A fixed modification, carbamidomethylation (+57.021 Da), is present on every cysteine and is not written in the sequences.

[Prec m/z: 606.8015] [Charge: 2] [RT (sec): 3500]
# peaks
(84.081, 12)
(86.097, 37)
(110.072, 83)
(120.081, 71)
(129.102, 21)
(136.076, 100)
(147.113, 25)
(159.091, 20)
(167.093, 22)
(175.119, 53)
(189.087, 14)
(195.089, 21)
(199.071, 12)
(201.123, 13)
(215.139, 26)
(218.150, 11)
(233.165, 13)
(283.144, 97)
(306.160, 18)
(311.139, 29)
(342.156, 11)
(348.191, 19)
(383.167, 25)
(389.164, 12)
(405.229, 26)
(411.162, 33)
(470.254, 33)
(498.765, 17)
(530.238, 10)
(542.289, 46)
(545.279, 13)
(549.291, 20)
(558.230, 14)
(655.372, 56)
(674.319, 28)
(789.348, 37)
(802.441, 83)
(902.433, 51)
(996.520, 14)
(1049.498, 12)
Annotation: y1 +R (175.119); y2 +M (306.160); y3 +V (405.229); y4 +H (542.289); y5 +L (655.372); y6 +F (802.441); y7++ +H (470.254); y8 +G (996.520); y8++ (498.765); y9++ +T (549.291); b4 (411.162); b5 +F (558.230); b2-H2O (199.071); a2 (189.087); a4 (383.167); a5 (530.238); internal GH-CO (167.093); internal GH (195.089); internal GHF (342.156); Imm-L/I (86.097); Imm-H (110.072); Imm-F (120.081)
Sequence: DTGHFLHVMR
Certainty: very strong, 99%
Formula: C53H81N17O14S
Bond coverage: 9 of 9
From protein: NADH dehydrogenase [ubiquinone] 1 alpha subcomplex subunit 10, mitochondrial (nuo-4, Q21233)
Position in protein: 355-364
Organism: Caenorhabditis elegans
Residues the ladder does not order: none

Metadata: Species listed for the study: Caenorhabditis elegans and Homo sapiens. The peptides come from proteins digested with trypsin. Spectra were acquired by HCD fragmentation; the instrument was Q Exactive HF.